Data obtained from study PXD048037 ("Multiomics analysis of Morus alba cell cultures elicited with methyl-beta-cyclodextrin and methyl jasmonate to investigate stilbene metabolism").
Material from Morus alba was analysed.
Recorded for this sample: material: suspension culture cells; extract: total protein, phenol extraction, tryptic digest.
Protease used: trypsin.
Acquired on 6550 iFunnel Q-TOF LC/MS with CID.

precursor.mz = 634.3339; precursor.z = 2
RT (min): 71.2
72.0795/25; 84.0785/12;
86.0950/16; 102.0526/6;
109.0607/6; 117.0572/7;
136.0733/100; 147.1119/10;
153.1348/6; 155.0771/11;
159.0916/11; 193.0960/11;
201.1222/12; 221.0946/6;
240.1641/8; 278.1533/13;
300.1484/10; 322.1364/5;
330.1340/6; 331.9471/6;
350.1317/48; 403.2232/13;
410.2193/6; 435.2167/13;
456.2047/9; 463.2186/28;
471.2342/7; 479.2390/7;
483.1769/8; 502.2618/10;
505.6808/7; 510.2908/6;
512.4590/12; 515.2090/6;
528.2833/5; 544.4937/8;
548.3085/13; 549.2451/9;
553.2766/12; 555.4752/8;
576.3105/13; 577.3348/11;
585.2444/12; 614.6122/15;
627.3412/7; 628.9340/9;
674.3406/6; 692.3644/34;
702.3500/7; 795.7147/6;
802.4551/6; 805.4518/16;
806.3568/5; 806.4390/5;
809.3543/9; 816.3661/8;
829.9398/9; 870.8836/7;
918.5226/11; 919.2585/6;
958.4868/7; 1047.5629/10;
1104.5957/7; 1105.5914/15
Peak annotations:
* 72.08 = imm(V)
* 86.10 = imm(L/I)
* 136.07 = imm(Y)
* 147.11 = y1
* 193.10 = a2
* 221.09 = b2
* 278.15 = y2
* 322.14 = a3
* 350.13 = b3
* 403.22 = y7^2+
* 463.22 = b4
* 548.31 = a5
* 576.31 = b5
* 577.33 = y5
* 692.36 = y6
* 805.45 = y7
* 918.52 = y8
* 1047.56 = y9
* 1104.60 = y10
Peptide: YGEIIDSVIMK
Assignment confidence: very strong
Modifications: none | Formula: C57H94N12O18S | Calculated mass: 1266.6530 Da | Precursor mass error: +0.2 ppm | Bond coverage: 8 of 10 | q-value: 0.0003 | Precursor neutral mass: 1266.653 Da